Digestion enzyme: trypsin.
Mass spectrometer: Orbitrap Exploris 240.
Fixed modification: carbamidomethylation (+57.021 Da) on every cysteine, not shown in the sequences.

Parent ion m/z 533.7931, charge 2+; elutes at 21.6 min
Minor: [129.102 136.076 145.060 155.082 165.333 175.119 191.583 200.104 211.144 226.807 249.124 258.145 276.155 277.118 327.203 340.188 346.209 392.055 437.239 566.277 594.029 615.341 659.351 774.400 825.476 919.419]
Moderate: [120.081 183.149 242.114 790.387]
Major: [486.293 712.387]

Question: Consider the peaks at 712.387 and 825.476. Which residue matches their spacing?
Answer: Observed difference: 113.089. Matching residue: leucine or isoleucine (L/I). Residue mass: 113.084.

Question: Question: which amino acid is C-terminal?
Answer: Lysine, i.e. K.

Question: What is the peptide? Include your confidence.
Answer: SGPLPEPIEK
Estimated confidence: very high, 99%

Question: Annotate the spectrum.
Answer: 129.102 y1-H2O, 145.060 b2, 155.082 int(GP), 183.149 int(PL-CO), 211.144 int(PL), 242.114 b3, 258.145 y2-H2O, 276.155 y2, 340.188 int(LPE), 437.239 int(PLPE), 486.293 y4, 615.341 y5, 712.387 y6, 825.476 y7

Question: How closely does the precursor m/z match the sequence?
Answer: The mass error is +1.0 ppm, as the calculated m/z is 533.7926.

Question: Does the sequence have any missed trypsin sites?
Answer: No missed sites.

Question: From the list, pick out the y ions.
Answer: y2, y4, y5, y6 and y7.

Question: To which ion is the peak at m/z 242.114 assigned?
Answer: mz=242.114; ion=b3; description=the first 3 residues (SGP), charge 1+